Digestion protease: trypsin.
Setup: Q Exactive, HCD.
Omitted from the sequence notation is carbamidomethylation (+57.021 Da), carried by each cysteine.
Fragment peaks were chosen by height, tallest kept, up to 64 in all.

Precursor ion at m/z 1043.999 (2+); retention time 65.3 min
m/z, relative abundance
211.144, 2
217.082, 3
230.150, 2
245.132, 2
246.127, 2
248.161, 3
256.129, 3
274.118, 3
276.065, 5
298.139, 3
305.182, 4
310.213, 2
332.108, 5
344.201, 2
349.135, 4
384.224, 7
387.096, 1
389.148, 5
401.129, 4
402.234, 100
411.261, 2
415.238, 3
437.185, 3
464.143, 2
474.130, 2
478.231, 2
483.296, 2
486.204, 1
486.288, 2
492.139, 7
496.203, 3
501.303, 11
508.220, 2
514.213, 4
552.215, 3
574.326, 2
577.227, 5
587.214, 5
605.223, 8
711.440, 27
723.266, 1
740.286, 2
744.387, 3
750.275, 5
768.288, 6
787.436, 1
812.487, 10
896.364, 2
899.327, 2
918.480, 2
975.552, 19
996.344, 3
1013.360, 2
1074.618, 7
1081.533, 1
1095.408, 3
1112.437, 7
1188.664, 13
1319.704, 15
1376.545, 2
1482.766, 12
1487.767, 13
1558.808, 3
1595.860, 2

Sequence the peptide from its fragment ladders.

The 2+ precursor at m/z 1043.999 corresponds to a neutral mass of 2085.983 Da.

Stepping through the y ions from the C-terminus, beginning from water plus a proton (19.018):
y2 248.161: +229.143 = a gap that fits K + T (order open)
y3 305.182: +57.021 = G
y4 402.234: +97.052 = P
y5 501.303: +99.069 = V
y7 711.440: +210.137 = a gap that fits L/I + P (order open)
y8 812.487: +101.047 = T
y9 975.552: +163.065 = Y
y10 1074.618: +99.066 = V
y11 1188.664: +114.046 = N
y12 1319.704: +131.040 = M
y13 1482.766: +163.062 = Y
y14 1595.860: +113.094 = L/I
Remainder from the last y ion to MH+: 491.13 = an unassigned stretch

b-ion series, N-terminus onward, starting at 1.007 (a proton):
b2 217.082: +216.075 = a gap that fits D + T, or E + S (order open)
b3 332.108: +115.026 = D
b4 492.139: +160.031 = C(+57.02)
b5 605.223: +113.084 = L/I
b6 768.288: +163.065 = Y
b7 899.327: +131.039 = M
b9 1112.437: +213.110 = a gap that fits G + R, or N + V (order open)
b11 1376.545: +264.108 = a gap that fits T + Y (order open)

From these steps alone: <gap 216.075>DCLYMNVYT<gap 210.137>VPG<gap 229.143>. L stands for leucine or isoleucine, which have the same mass.

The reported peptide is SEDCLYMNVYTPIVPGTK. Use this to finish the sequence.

SE weighs 216.075, for the gap of 216.075.
PI weighs 210.137, for the gap of 210.137.
TK weighs 229.143, for the gap of 229.143.
Calculated mass 2085.975 Da; observed 2085.983 Da.

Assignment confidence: 99%
Assigned peaks: int. PI at 211.14 | b2 at 217.08 | y2-H2O at 230.15 | y2 at 248.16 | int. PGT at 256.13 | int. DC at 276.07 | y3 at 305.18 | int. PIV at 310.21 | b3 at 332.11 | y4-H2O at 384.22 | int. DCL at 389.15 | y4 at 402.23 | int. TPIV at 411.26 | int. CLY at 437.19 | a4 at 464.14 | b4-H2O at 474.13 | int. NVYT at 478.23 | y5-H2O at 483.30 | b4 at 492.14 | y5 at 501.30 | int. YMNV at 508.22 | int. DCLY at 552.22 | a5 at 577.23 | b5-H2O at 587.21 | b5 at 605.22 | y7 at 711.44 | a6 at 740.29 | b6-H2O at 750.28 | b6 at 768.29 | y8 at 812.49 | b7 at 899.33 | y9 at 975.55 | b8-NH3 at 996.34 | y10 at 1074.62 | b9-NH3 at 1095.41 | b9 at 1112.44 | y11 at 1188.66 | y12 at 1319.70 | b11 at 1376.55 | y13 at 1482.77 | y14 at 1595.86